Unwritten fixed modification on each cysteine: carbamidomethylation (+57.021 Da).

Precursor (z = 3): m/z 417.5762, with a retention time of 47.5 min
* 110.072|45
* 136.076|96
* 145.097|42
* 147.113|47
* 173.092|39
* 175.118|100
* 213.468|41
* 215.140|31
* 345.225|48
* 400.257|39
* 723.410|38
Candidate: ATEILHSVPGVK
Confidence: highly likely
Modifications: none; Calculated monoisotopic mass: 1249.7030 Da; Bonds covered: 4 of 11; Order not fixed by the main ion series: A1-T2, E3-L5, H6-V8, P9-V11
Identified fragments:
147.113 → y(1)
400.257 → y(4)
723.410 → y(7)
173.092 → b(2)
145.097 → a(2)
110.072 → H immonium

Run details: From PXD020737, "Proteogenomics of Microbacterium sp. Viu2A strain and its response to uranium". This one is from Microbacterium sp. Conditions of this sample: strain: Viu2A. Protease used: trypsin. The instrument in this experiment was Q Exactive HF.